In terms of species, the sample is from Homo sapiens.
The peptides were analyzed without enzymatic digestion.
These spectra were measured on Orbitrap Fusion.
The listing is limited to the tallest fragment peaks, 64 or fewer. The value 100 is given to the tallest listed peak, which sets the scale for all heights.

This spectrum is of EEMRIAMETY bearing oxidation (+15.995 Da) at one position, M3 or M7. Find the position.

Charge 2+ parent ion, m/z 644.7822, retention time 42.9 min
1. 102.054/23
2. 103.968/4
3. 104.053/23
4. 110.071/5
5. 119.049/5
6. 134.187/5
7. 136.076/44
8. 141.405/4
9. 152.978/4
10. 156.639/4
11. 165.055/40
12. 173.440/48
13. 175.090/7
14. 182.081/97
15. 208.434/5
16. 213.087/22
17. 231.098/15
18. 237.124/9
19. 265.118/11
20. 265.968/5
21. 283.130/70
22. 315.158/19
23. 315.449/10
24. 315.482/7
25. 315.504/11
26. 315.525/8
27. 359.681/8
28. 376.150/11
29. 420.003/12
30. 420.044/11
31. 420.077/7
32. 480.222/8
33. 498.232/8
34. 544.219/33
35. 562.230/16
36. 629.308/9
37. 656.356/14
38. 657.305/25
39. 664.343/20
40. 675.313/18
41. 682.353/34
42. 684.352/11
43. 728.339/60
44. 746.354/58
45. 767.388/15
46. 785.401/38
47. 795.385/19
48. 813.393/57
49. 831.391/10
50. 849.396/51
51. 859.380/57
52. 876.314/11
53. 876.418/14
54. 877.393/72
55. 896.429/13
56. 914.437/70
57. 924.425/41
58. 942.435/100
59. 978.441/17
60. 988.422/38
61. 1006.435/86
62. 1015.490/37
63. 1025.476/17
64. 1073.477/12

M3 fits b4 at 562.230, b5 at 675.313 and b6 at 746.354; the alternative, M7, fails to. M3 is the site: EEM[Oxidation]RIAMETY.

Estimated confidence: 99%
Marked peaks:
ion	m/z
a1	102.054
immonium M	104.053
immonium Y	136.076
y1	182.081
a2	231.098
y2-H2O	265.118
y2	283.130
b4-CH4SO	498.232
b4-H2O	544.219
b4	562.230
b5-H2O	657.305
b5	675.313
b6-CH4SO	682.353
b6-H2O	728.339
b6	746.354
b7-CH4SO	813.393
a7	849.396
b7-H2O	859.380
b7	877.393
b8-CH4SO	942.435
a8	978.441
b8-H2O	988.422
b8	1006.435